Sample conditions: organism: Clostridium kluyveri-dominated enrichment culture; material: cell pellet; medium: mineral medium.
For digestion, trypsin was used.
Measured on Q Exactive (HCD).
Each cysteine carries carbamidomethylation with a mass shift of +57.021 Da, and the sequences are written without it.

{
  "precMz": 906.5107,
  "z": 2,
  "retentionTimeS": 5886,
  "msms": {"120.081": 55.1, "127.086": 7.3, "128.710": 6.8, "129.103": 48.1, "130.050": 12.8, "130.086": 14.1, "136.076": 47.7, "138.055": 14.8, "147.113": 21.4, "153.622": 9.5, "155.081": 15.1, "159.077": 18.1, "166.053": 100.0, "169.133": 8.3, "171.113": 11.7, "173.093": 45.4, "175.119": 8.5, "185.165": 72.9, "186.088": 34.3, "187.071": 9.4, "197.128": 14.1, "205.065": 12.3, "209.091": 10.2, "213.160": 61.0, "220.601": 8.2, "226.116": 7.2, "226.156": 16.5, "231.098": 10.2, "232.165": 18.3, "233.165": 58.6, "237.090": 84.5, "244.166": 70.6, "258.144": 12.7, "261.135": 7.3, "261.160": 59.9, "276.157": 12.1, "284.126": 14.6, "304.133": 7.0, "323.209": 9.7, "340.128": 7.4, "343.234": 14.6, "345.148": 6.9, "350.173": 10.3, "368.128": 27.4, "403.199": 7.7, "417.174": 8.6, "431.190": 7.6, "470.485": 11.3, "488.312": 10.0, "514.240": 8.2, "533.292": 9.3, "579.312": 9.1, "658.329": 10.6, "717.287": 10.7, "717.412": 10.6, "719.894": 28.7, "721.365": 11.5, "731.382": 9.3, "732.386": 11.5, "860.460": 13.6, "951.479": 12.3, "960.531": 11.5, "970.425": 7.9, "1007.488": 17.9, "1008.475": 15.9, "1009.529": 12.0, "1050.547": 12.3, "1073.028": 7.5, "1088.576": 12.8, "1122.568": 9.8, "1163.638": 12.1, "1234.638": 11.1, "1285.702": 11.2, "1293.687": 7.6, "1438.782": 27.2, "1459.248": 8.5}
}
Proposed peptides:
1. LFIPGPVEVKEDVLEK (confident, 99%)
Formula: C85H138N18O25; Calculated mass: 1811.0081 Da; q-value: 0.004; Residues the ladder does not order: L1-F2, P4-V7, E8-V9, E11-D12, V13-L14
Peak identities: 147.11 is y1, 276.16 is y2, 488.31 is y4, 732.39 is y6, 860.46 is y7, 1088.58 is y9, 1438.78 is y13, 719.89 is y13++, 261.16 is b2, 129.10 is y1-H2O, 130.09 is y1-NH3, 258.14 is y2-H2O, 233.17 is a2, 579.31 is int PGPVEV, 120.08 is immonium F